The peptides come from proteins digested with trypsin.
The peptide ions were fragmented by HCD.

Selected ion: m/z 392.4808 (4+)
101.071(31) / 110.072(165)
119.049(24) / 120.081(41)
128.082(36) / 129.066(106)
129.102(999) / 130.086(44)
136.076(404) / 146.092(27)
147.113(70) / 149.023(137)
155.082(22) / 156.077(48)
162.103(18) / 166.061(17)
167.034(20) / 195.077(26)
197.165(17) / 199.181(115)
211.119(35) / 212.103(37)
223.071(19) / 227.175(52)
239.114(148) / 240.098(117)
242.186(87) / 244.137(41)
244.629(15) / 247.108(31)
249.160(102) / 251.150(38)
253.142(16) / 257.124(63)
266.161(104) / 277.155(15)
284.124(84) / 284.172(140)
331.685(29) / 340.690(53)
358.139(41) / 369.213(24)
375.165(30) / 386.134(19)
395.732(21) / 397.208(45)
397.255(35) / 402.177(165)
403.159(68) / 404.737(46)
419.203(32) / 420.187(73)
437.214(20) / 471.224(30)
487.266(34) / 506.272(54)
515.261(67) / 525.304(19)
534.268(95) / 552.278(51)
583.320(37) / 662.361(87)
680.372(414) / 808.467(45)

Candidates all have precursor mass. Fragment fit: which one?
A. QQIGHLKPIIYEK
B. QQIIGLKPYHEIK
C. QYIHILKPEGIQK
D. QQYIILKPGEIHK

D, which is QQYIILKPGEIHK.

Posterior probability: 0.99
Identified fragments: 101.071: a1, 110.072: imm. H, 129.102: y1-H2O, 130.086: y1-NH3, 136.076: imm. Y, 147.113: y1, 155.082: internal PG, 199.181: internal II-CO, 227.175: internal II, 239.114: b2-H2O, 240.098: b2-NH3, 242.186: internal LK, 249.160: internal YI-CO, 251.150: internal IH, 257.124: b2, 266.161: y2-H2O, 277.155: internal YI, 284.124: internal PGE, 284.172: y2, 331.685: y6-H2O 2+, 340.690: y6 2+, 395.732: y7-H2O 2+, 397.208: internal PGEI, 397.255: y3, 402.177: b3-H2O, 403.159: b3-NH3, 404.737: y7 2+, 420.187: b3, 437.214: internal GEIH, 515.261: b4-H2O, 534.268: internal PGEIH, 583.320: y5, 662.361: y6-H2O, 680.372: y6, 808.467: y7